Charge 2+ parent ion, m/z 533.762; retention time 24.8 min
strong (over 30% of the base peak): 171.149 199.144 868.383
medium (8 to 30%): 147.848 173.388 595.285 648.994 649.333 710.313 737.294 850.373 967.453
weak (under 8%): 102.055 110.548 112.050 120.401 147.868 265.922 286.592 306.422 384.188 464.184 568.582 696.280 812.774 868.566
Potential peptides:
1) VVGTDPNHDI	0.99
Mods: none
Monoisotopic mass: 1065.5091 Da
Explained intensity: 69%
Bonds covered: 5 of 9
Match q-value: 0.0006
From protein: Putative serine protease HtrA (htrA, A0A0D8FYJ5)
Residues: 272-281
Species: Ferrimicrobium acidiphilum
Fragment matches: 171.149 [a2], 199.144 [b2], 384.188 [y3], 595.285 [y5], 710.313 [y6], 850.373 [y8-H2O], 868.383 [y8], 967.453 [y9]

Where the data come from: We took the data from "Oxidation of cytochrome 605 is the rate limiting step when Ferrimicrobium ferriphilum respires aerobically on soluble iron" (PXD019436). The sample is from Ferrimicrobium acidiphilum DSM 19497. Sample details: run type: fraction series; strain: DSM 19497; material: cells; fraction: basic reverse phase fraction 02. Digest: trypsin. The peptide ions were fragmented by HCD; the mass spectrometer was Orbitrap Fusion.